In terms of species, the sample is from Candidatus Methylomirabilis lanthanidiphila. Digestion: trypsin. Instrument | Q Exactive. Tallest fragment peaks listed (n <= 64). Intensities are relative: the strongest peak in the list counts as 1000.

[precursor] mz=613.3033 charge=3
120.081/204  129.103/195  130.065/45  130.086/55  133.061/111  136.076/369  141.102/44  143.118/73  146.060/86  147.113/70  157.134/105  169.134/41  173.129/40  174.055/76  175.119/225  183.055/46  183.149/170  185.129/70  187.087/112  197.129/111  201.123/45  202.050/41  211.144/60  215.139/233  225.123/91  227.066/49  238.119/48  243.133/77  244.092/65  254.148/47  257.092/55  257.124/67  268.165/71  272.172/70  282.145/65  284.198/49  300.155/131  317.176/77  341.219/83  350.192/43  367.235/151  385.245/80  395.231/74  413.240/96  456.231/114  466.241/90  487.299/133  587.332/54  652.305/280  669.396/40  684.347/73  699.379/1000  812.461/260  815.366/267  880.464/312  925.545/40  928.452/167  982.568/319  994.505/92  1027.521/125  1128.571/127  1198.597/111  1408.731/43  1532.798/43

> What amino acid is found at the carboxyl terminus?
R (arginine).

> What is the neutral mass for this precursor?
1836.888 Da, which is the difference m/z − 1.00728 multiplied by 3.

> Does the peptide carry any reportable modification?
Nope.

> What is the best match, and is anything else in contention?
DQDAPIGFNPVLDHSGR
Reliability: firm

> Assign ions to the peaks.
175.12 is y1; 456.23 is y4; 684.35 is y6; 880.46 is y8; 994.51 is y9; 1198.60 is y11; 1408.73 is y13; 244.09 is b2; 227.07 is b2-NH3; 120.08 is F immonium

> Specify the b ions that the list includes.
b2.

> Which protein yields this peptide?
Uncharacterized protein (MELA_02082, A0A564ZLG0), residues 428 to 444.

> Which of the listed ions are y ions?
y1, y4, y6, y8, y9, y11 and y13.

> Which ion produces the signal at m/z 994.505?
The peak at m/z 994.505 is assigned to y9, which represents the last 9 residues (NPVLDHSGR), charge 1+.